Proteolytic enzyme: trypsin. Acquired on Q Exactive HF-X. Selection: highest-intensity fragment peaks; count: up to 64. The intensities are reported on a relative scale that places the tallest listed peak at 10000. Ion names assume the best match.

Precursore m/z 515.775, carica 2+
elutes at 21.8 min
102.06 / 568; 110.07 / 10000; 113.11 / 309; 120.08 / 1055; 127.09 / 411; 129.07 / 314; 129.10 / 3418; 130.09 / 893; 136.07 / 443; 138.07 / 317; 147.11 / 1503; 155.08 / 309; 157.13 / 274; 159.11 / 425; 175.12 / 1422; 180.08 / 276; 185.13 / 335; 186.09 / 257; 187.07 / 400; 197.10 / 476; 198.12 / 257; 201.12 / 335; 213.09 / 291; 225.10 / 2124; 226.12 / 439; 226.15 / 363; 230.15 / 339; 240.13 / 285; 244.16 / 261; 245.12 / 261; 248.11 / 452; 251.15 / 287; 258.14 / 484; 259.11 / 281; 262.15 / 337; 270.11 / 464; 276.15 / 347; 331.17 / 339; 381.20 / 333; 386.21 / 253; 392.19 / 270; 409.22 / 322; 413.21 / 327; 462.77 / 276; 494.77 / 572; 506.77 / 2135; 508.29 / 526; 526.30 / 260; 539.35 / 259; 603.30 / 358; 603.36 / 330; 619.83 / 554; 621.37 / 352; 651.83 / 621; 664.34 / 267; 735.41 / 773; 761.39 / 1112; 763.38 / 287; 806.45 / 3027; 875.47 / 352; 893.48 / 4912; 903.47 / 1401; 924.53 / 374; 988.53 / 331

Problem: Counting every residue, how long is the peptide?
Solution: Number of residues: 9.

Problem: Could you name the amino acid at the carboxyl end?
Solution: R = arginine.

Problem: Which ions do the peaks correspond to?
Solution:
175.12	y1+
262.15	y2+
409.22	y3+
508.29	y4+
621.37	y5+
735.41	y6+
806.45	y7+
893.48	y8+
225.10	b2+
245.12	y2-NH3+
392.19	y3-NH3+
603.36	y5-H2O+
875.47	y8-H2O+
197.10	a2+
506.77	precursor-H2O++
186.09	AN internal
110.07	imm(H)
120.08	imm(F)

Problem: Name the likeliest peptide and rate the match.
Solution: HSANLVFSR, 0.99

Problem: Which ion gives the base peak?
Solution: Peak at m/z 110.07, assigned imm(H): the immonium ion of histidine.

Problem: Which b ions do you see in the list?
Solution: b2.

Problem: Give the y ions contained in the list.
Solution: y1, y2, y3, y4, y5, y6, y7 and y8.

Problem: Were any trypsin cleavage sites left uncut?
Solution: No, none.